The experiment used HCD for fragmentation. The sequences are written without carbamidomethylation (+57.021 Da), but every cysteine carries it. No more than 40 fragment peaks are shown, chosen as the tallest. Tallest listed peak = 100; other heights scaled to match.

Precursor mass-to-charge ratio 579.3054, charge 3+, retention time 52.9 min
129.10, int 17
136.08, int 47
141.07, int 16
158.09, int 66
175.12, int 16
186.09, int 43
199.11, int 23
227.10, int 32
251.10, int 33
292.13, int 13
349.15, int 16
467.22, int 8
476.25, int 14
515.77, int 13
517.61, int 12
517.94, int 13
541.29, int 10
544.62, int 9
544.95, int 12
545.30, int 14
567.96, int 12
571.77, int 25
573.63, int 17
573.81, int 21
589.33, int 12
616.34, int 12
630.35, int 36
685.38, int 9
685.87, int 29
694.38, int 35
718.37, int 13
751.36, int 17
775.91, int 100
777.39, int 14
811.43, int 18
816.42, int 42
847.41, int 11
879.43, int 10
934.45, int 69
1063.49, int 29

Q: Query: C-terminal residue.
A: R (arginine).

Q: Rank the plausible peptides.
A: {"NAYQLTEKDKEIQR": "99%"}

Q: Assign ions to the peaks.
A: Imm-Y at 136.08 | a2 at 158.09 | y1 at 175.12 | b2 at 186.09 | internal YQ at 292.13 | b3 at 349.15 | internal AYQL at 476.25 | y12+++ at 517.61 | y12+++ isotope at 517.94 | y13+++ at 541.29 | y4 at 545.30 | p-NH3+++ at 573.63 | y9++ at 573.81 | y10++ at 630.35 | y11-H2O++ at 685.38 | y11-NH3++ at 685.87 | y11++ at 694.38 | y12++ at 775.91 | y13++ at 811.43 | b9 at 1063.49